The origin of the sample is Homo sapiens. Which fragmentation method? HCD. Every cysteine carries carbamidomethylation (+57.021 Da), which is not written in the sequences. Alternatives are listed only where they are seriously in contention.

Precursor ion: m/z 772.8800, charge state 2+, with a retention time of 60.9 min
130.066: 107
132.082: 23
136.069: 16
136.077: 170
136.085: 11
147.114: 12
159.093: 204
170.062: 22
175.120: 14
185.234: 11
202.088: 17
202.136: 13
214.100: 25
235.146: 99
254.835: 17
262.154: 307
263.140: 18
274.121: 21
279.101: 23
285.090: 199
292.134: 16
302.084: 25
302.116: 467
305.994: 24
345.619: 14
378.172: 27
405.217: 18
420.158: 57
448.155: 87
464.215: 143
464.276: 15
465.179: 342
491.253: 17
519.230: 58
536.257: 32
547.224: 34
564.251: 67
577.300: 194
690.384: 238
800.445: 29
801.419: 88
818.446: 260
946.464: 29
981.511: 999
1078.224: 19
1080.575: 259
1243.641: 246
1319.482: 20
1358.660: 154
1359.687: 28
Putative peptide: WDYVYQLLSDSR
Assignment confidence: very high, 99%
PTMs: none; Formula: C71H101N17O22; Explained intensity: 83%; Protein match: Transcription factor ETV6 (ETV6, P41212); Residues: 342-353; Observed mass: 1543.745 Da; Order taken from the database: S9-D10
What each peak is: y8 (981.511) | b2 (302.116) | b3 (465.179) | y2 (262.154) | y7 (818.446) | y9 (1080.575) | y10 (1243.641) | y6 (690.384) | W immonium (159.093) | y5 (577.300) | Y immonium (136.077) | y11 (1358.660) | y4 (464.215) | int YV-CO (235.146) | y7-NH3 (801.419) | b4 (564.251) | a4 (536.257) | int DYV (378.172) | int DY (279.101) | a2 (274.121) | int YQL (405.217) | int YV (263.140) | y8++ (491.253) | int YQ (292.134) | y1 (175.120)